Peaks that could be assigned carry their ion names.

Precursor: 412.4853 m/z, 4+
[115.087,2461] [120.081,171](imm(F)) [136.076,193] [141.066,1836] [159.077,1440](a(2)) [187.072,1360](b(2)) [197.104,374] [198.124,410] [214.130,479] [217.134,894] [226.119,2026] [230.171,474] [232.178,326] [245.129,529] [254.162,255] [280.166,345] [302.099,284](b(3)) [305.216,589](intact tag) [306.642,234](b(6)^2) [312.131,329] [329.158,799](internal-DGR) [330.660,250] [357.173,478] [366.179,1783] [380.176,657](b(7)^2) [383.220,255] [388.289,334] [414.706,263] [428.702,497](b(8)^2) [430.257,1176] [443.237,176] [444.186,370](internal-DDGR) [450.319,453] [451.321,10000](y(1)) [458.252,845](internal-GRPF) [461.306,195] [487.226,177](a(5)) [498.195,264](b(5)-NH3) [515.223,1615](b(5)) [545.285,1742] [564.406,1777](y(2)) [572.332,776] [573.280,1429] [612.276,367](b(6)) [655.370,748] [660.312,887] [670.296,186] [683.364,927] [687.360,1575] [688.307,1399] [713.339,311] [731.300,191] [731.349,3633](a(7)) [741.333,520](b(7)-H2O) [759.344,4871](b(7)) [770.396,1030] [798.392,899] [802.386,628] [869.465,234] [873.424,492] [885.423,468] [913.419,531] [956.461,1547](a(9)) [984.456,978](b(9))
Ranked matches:
#1 ADDGRPFPQVIK[TMTpro] [0.99]
PTMs: a TMTpro tag on K12
Precursor error: +0.5 ppm
Explained intensity: 52%
Cleavages seen: 9 of 11
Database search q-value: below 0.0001
Precursor neutral mass: 1645.912 Da
Order taken from the database: A1-D2, G4-R5

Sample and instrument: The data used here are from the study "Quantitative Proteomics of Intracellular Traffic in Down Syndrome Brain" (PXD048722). The sample derives from Mus musculus. Sample conditions: strain: Ts65Dn x B6C3F1 offspring; material: cerebral cortex synaptic fraction; extract: Triton-insoluble synaptic fraction. Proteins were proteolysed with trypsin. Mass spectrometer: Orbitrap Fusion.